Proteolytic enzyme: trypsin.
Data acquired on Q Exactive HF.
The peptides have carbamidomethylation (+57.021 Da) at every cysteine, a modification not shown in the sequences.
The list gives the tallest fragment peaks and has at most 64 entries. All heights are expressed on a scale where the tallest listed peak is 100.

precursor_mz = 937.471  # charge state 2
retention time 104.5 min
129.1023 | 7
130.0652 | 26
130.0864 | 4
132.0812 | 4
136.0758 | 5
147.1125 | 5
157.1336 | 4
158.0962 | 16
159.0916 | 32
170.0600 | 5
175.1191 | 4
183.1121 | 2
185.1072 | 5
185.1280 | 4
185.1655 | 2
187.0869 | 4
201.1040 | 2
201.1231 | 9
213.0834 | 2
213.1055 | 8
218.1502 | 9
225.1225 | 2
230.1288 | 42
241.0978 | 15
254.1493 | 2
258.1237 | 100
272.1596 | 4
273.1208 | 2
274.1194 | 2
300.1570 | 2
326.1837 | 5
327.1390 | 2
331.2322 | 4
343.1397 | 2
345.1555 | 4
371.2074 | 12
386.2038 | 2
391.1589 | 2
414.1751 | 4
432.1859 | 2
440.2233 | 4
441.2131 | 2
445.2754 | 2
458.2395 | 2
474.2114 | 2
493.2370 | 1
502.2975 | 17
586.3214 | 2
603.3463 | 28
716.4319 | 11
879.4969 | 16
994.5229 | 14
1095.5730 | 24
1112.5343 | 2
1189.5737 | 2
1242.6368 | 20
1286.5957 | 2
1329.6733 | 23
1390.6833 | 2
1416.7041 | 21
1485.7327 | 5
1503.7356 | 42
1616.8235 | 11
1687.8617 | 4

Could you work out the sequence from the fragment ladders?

With m/z 937.471 and charge 2+, the precursor has a neutral mass of 1872.927 Da.

y series from the C-terminal end, starting value H2O + H+ (19.018):
y1 147.1125: +128.0947 = K
y2 218.1502: +71.0377 = A
y3 331.2322: +113.0820 = L/I
y4 445.2754: +114.0432 = N
y5 502.2975: +57.0221 = G
y6 603.3463: +101.0488 = T
y7 716.4319: +113.0856 = L/I
y8 879.4969: +163.0650 = Y
y9 994.5229: +115.0260 = D
y10 1095.5730: +101.0501 = T
y11 1242.6368: +147.0638 = F
y12 1329.6733: +87.0365 = S
y13 1416.7041: +87.0308 = S
y14 1503.7356: +87.0315 = S
y15 1616.8235: +113.0879 = L/I
y16 1687.8617: +71.0382 = A
Difference between MH+ and the last y ion: 186.07 = W

Take a proton (1.007) as the start and read the b series from the N-terminus:
b2 258.1237: +257.1164 = a gap that may be A + W, or E + Q (this step gives no order)
b3 371.2074: +113.0837 = L/I
b4 458.2395: +87.0321 = S

The matched peptide reads WAISSSFTDYITGNIAK and has a calculated mass of 1872.926 Da. The masses do not tell L from I, so that choice is not read from the ladders.

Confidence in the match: 0.99
Annotation:
mz,ion
147.1125,y1
218.1502,y2
331.2322,y3
445.2754,y4
502.2975,y5
603.3463,y6
716.4319,y7
879.4969,y8
994.5229,y9
1095.5730,y10
1242.6368,y11
1329.6733,y12
1416.7041,y13
1503.7356,y14
1616.8235,y15
1687.8617,y16
258.1237,b2
371.2074,b3
458.2395,b4
129.1023,y1-H2O
130.0864,y1-NH3
201.1231,y2-NH3
586.3214,y6-NH3
1485.7327,y14-H2O
440.2233,b4-H2O
230.1288,a2
157.1336,AI-CO internal
185.1280,AI internal
254.1493,AIS-H2O internal
272.1596,AIS internal
273.1208,TGN internal
386.2038,ITGN internal
136.0758,immonium Y
159.0916,immonium W